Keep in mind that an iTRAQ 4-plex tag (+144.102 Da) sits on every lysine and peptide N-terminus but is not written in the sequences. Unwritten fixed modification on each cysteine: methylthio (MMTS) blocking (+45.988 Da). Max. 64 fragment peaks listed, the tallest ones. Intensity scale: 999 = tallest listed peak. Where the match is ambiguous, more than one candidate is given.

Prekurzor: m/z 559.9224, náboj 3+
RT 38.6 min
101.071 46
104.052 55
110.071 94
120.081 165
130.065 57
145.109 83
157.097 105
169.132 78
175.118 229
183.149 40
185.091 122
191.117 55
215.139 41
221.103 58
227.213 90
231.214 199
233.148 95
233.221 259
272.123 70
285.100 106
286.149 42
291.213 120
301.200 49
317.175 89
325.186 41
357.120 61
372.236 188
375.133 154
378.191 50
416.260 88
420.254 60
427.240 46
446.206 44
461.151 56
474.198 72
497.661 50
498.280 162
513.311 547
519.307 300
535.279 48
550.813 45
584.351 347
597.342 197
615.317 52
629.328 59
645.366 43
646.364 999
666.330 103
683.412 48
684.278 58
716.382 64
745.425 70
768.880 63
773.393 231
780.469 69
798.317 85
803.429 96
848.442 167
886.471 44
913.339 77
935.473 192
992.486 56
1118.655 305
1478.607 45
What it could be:
1) GVAFM(ox)VDNCSTTAR (near certain)
Modifications: oxidation on M5
Error: +0.7 ppm
Share of listed intensity explained: 18%
Bond coverage: 9 of 13
Ion assignments:
519.307,b4
175.118,y1
372.236,b3
120.081,F immonium
666.330,b5
798.317,y7
145.109,tag ion
913.339,y8
684.278,y6
104.052,M immonium
301.200,b2
535.279,y5

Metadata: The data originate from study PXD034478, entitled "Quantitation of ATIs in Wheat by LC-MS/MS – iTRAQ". The study covers Triticum aestivum and Triticum turgidum subsp. durum. The sample: material: wholemeal flour (grain); extract: total extractable protein (50% 1-propanol, Tris-HCl, DTT), tryptic peptides; itraq mix: control cultivar (114, 116) and ATI-silenced line (115, 117). The digest was prepared with trypsin. Acquisition was done on Q Exactive HF.